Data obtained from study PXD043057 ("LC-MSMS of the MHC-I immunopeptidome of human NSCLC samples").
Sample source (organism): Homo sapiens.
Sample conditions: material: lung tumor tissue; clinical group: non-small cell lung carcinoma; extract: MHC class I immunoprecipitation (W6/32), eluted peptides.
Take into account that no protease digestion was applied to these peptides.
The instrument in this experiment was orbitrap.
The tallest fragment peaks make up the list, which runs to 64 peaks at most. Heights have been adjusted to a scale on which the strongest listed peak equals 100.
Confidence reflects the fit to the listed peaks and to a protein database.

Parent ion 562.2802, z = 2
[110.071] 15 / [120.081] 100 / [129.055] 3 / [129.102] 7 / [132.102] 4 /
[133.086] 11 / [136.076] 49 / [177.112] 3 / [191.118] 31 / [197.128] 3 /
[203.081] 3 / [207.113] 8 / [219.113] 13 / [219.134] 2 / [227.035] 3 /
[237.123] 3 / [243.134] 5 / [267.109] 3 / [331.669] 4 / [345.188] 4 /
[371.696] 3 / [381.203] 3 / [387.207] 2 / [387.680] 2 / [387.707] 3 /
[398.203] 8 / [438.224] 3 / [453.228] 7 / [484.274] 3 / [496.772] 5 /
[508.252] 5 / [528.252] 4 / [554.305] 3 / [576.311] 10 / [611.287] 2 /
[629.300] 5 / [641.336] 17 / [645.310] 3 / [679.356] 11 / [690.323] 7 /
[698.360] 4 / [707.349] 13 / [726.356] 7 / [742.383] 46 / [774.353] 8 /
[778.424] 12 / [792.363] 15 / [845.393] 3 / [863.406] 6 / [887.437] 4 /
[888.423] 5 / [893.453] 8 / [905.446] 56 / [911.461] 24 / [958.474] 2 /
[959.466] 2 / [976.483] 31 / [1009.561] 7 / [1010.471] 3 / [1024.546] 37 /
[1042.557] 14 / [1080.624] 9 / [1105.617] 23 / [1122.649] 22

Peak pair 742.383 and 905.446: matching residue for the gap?
Measured gap 163.063 versus residue mass 163.063: a match to tyrosine (Y).

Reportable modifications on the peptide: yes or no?
Negative.

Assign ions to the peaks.
mz,ion
110.071,Imm-H
120.081,Imm-F
132.102,y1+
136.076,Imm-Y
191.118,a2+
219.113,b2+
243.134,y2-H2O+
267.109,HE internal
345.188,TSR internal
371.696,y6++
398.203,y3+
453.228,y7++
508.252,YTSR internal
554.305,y4+
641.336,y5+
698.360,a6+
726.356,b6+
742.383,y6+
887.437,y7-H2O+
888.423,y7-NH3+
905.446,y7+
958.474,y8-H2O+
959.466,y8-NH3+
976.483,y8+

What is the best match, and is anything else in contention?
FAYTSRHEI
Confidence: 99%

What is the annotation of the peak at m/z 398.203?
m/z 398.203 is assigned as y3+, that is, the last 3 residues (HEI), charge 1+.